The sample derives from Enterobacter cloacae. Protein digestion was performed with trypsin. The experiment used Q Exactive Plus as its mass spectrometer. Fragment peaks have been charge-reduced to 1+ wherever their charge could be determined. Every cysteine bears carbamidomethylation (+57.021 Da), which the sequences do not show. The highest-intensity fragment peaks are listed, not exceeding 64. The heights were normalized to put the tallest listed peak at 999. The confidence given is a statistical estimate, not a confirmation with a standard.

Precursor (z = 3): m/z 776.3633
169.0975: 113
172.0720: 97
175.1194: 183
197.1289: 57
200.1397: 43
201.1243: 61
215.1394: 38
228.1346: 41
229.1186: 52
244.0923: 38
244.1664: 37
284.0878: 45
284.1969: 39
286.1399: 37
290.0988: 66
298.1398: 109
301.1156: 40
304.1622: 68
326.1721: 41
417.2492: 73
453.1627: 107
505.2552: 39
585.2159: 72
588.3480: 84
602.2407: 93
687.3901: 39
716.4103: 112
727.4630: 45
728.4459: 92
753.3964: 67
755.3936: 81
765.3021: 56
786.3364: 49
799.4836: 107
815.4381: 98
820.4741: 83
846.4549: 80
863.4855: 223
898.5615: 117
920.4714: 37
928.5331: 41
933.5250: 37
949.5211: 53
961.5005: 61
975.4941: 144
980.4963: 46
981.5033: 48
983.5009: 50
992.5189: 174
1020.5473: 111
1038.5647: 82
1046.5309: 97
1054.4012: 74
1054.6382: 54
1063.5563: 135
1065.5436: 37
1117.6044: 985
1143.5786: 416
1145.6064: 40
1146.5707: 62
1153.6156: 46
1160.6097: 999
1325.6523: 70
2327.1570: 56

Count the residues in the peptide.
Its length is 20 residues.

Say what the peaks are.
* 169.0975 = PA internal
* 172.0720 = b2
* 175.1194 = y1
* 201.1243 = DI-CO internal
* 229.1186 = DI internal
* 244.0923 = NE internal
* 284.0878 = b3-NH3
* 290.0988 = SSD internal
* 298.1398 = PAE internal
* 301.1156 = b3
* 304.1622 = y2
* 326.1721 = DIP internal
* 417.2492 = y3
* 453.1627 = YSSD internal
* 585.2159 = b6-NH3
* 588.3480 = y4
* 602.2407 = b6
* 716.4103 = y5
* 765.3021 = b7
* 846.4549 = y6-NH3
* 975.4941 = y7-NH3
* 992.5189 = y7
* 1046.5309 = y8-NH3
* 1054.4012 = b10
* 1063.5563 = y8
* 1143.5786 = y9-NH3
* 1160.6097 = y9

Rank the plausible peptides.
GNESDVYSSDIPAEFQK[Carbamyl]LER, probability 90%

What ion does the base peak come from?
m/z 1160.6097 is due to y9, that is, the last 9 residues (PAEFQKLER), charge 1+.

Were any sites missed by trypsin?
None were missed.

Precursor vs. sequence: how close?
Expected m/z 776.3644; deviation -1.4 ppm.